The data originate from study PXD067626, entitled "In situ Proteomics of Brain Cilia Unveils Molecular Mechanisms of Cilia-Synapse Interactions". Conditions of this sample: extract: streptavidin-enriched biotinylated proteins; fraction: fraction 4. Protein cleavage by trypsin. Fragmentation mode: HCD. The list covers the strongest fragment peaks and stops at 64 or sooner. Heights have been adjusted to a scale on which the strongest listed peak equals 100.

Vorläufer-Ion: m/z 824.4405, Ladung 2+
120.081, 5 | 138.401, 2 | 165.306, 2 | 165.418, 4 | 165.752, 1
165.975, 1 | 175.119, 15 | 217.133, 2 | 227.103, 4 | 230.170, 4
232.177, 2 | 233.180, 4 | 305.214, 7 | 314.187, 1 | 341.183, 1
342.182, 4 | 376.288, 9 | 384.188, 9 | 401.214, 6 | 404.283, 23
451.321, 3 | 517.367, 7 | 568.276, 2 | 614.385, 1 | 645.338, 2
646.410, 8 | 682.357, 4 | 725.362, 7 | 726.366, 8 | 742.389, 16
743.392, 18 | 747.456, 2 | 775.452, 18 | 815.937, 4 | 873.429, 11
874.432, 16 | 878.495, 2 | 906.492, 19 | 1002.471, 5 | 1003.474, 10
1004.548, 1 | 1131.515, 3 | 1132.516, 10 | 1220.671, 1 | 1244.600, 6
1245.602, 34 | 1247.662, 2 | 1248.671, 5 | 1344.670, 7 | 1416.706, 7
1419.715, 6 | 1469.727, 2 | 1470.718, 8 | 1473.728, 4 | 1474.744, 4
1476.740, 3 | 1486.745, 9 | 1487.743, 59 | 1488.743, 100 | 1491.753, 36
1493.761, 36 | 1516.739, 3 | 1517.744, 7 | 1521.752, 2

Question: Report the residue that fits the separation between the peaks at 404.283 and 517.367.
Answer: Gap 113.084: leucine or isoleucine (L/I), residue mass 113.084.

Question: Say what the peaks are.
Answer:
* 175.12 = y1
* 401.21 = y3
* 645.34 = y5
* 742.39 = y6
* 873.43 = y7
* 1002.47 = y8
* 1131.52 = y9
* 1244.60 = y10
* 404.28 = b1
* 517.37 = b2
* 646.41 = b3
* 775.45 = b4
* 906.49 = b5
* 1247.66 = b8
* 384.19 = y3-NH3
* 725.36 = y6-NH3
* 376.29 = a1
* 747.46 = a4
* 878.50 = a5
* 342.18 = internal-PPF
* 568.28 = internal-PPFPE
* 120.08 = immonium F
* 305.21 = whole tag

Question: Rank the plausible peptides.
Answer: [TMTpro]-VLEEMPPFPER - 99%